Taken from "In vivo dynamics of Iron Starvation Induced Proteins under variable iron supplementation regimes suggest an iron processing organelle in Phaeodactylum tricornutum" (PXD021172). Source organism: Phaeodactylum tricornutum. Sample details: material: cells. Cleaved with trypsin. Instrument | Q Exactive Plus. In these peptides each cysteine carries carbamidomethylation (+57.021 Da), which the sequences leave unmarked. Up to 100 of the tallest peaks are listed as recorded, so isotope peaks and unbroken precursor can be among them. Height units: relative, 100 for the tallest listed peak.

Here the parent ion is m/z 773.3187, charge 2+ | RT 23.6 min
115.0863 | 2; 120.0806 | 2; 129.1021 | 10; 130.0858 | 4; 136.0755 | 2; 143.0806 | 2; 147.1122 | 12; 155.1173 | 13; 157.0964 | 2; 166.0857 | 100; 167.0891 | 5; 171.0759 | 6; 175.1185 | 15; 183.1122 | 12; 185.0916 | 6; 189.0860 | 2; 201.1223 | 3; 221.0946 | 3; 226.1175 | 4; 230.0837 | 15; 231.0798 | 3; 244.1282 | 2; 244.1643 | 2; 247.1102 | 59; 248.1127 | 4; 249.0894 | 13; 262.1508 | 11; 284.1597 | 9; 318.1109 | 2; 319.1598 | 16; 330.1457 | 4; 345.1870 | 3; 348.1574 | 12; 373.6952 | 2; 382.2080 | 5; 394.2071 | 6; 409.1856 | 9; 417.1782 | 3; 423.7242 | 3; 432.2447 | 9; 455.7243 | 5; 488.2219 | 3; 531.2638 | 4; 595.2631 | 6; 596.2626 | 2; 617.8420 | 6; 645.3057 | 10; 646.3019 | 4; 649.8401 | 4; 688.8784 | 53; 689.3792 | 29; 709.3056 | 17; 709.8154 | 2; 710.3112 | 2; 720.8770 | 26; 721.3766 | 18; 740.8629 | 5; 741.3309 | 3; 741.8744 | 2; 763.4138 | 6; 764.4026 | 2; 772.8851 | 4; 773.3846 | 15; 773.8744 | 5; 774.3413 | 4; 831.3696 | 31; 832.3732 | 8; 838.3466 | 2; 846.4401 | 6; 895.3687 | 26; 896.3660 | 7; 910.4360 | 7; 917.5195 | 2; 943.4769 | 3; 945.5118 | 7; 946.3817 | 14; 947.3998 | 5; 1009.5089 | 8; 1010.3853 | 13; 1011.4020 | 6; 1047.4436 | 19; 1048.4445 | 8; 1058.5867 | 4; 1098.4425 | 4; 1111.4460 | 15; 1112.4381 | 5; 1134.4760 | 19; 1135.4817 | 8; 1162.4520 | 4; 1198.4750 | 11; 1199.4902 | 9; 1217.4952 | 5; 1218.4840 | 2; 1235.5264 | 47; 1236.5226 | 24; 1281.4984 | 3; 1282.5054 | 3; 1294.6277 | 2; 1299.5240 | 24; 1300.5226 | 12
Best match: VM(+15.99)TSTDGENWM(+15.99)SR
Certainty: 0.99
Formula: C61H96N18O25S2; Error: -0.5 ppm; Cleavages seen: 10 of 12; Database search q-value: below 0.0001; Protein match: Uncharacterized protein (PTTT1_LOCUS32591, A0A8J9X8S0); Protein's organism: Phaeodactylum tricornutum; Measured neutral mass: 1544.623 Da; Order taken from the database: V1-M2, T5-D6
Fragment annotation: y1 175.1185; b2-CH4SO 183.1122; b2 247.1102; b2 isotope 248.1127; y2 262.1508; b3-CH4SO 284.1597; b3-H2O 330.1457; y3-CH4SO 345.1870; b3 348.1574; y3 409.1856; b4-H2O 417.1782; y4-CH4SO 531.2638; y4 595.2631; y4 isotope 596.2626; y5-CH4SO 645.3057; y5 709.3056; y5 isotope 710.3112; y7-CH4SO 831.3696; y7-CH4SO isotope 832.3732; y6 838.3466; y7 895.3687; y7 isotope 896.3660; y9-CH4SO 1047.4436; y9-CH4SO isotope 1048.4445; y9 1111.4460; y10-CH4SO 1134.4760; y10-CH4SO isotope 1135.4817; y10 1198.4750; y11-CH4SO 1235.5264; y11-CH4SO isotope 1236.5226; y11 1299.5240; y11 isotope 1300.5226